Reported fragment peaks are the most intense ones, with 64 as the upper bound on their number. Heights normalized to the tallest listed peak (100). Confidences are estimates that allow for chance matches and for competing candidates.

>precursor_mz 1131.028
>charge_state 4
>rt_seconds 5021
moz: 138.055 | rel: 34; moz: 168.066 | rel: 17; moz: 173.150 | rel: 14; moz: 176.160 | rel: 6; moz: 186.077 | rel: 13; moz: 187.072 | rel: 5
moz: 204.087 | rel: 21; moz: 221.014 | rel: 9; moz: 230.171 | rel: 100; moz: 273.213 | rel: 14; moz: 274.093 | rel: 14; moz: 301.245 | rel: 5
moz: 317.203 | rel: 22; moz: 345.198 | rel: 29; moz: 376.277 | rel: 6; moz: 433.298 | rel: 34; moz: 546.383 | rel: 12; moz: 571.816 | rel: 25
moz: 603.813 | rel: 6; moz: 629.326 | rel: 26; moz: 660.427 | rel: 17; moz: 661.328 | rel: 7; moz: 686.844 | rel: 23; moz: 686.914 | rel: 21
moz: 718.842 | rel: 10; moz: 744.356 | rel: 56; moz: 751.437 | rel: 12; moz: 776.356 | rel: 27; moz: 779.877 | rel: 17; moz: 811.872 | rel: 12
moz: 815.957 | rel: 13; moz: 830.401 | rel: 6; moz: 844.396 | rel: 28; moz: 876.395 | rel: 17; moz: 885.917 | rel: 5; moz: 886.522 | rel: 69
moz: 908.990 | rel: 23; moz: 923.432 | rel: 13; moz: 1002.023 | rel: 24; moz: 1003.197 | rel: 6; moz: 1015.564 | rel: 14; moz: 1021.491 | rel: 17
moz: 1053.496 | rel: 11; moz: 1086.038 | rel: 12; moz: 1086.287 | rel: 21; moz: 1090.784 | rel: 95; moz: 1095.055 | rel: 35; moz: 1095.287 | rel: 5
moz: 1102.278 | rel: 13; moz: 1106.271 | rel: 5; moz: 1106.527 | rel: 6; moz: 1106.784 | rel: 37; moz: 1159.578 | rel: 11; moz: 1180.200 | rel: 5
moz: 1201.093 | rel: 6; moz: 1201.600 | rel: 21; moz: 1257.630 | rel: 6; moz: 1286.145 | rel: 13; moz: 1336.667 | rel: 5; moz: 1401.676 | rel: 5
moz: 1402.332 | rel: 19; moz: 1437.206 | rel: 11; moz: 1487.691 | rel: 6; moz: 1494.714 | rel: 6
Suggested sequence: [TMT6plex]-DM[Oxidation]K[TMT6plex]GGQDDDDAETGLT[Phospho]EGEGEGEEEK[TMT6plex]EPENLGK[TMT6plex]
Posterior probability: 0.90
Alternative assignments: [TMT6plex]-DM[Oxidation]K[TMT6plex]GGQDDDDAET[Phospho]GLTEGEGEGEEEK[TMT6plex]EPENLGK[TMT6plex], 0.05
Positional isomers that this scan does not fully resolve.
Bond coverage: 20 of 32
Fragment annotation (best match):
  230.171 intact tag
  317.203 a1
  345.198 b1
  376.277 y1
  433.298 y2
  546.383 y3
  603.813 b7²⁺
  660.427 y4
  661.328 b8²⁺
  686.914 y8²⁺
  718.842 b9²⁺
  751.437 y9²⁺
  776.356 b10²⁺
  811.872 b11²⁺
  815.957 y10²⁺
  876.395 b12²⁺
  886.522 y6
  908.990 y12²⁺
  1002.023 y14²⁺
  1015.564 y7
  1053.496 b16-H3PO4²⁺
  1095.055 y16²⁺
  1106.527 parent-H3PO4⁴⁺
  1159.578 y17²⁺
  1201.093 y18-H3PO4²⁺
  1257.630 y19-H3PO4²⁺
  1286.145 y20-H3PO4²⁺
  1336.667 y21-H3PO4²⁺

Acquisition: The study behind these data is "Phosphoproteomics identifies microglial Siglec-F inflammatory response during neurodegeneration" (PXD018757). Species: Mus musculus. The proteins underwent trypsin digestion. Ion dissociation was performed by HCD.